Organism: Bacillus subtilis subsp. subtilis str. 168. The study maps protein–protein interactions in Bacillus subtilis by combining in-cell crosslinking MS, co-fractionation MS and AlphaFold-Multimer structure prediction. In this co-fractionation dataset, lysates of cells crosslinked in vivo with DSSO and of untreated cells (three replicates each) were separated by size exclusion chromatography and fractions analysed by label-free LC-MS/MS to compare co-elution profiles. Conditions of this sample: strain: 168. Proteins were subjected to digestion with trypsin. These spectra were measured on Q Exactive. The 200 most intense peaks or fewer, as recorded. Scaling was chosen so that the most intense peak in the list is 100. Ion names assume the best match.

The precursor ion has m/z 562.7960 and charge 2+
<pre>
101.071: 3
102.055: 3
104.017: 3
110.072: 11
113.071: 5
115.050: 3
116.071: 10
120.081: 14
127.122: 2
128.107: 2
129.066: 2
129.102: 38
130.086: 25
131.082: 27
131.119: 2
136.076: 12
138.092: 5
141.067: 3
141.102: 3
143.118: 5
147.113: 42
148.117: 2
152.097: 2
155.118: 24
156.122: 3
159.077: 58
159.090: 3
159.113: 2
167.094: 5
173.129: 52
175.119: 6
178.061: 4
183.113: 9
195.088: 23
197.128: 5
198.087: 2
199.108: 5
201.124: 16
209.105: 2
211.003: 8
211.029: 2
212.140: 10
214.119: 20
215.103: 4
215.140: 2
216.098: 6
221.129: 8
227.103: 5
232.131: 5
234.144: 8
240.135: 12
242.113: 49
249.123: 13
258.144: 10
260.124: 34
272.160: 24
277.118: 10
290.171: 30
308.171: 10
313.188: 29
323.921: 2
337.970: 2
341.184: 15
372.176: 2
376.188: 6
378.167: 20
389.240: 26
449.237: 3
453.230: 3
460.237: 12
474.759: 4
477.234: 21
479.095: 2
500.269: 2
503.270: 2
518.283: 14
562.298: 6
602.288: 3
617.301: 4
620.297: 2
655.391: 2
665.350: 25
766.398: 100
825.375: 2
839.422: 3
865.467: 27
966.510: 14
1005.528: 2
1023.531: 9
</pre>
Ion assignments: 147.113 y1 | 290.171 y2 | 389.240 y3 | 518.283 y4 | 665.350 y5 | 766.398 y6 | 865.467 y7 | 966.510 y8 | 1023.531 y9 | 159.077 b2 | 260.124 b3 | 460.237 b5 | 129.102 y1-H2O | 130.086 y1-NH3 | 272.160 y2-H2O | 500.269 y4-H2O | 474.759 y8-H2O^2+ | 1005.528 y9-H2O | 503.270 y9-H2O^2+ | 141.067 b2-H2O | 242.113 b3-H2O | 341.184 b4-H2O | 131.082 a2 | 232.131 a3 | 173.129 int(TV-CO) | 183.113 int(TV-H2O) | 201.124 int(TV) | 221.129 int(TF-CO) | 240.135 int(GTV-H2O) | 249.123 int(TF) | 258.144 int(GTV) | 277.118 int(FE) | 372.176 int(EVE(me)) | 376.188 int(FEV) | 378.167 int(TFE) | 449.237 int(TVTF) | 477.234 int(VTFE) | 102.055 imm(E) | 120.081 imm(F) | 148.117 y1 13C
Best hit: TGTVTFEVE(me)K [fairly confident, 90%]
Chemical formula: C50H81N11O18; Calculated mass: 1123.5761 Da; Matched intensity: 73%; Bond coverage: 9 of 9; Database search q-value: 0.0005; From protein: Large ribosomal subunit protein uL1 (rplA, Q06797); Residues: 142-151; Taxon: Bacillus subtilis; Stretches of unproven order: none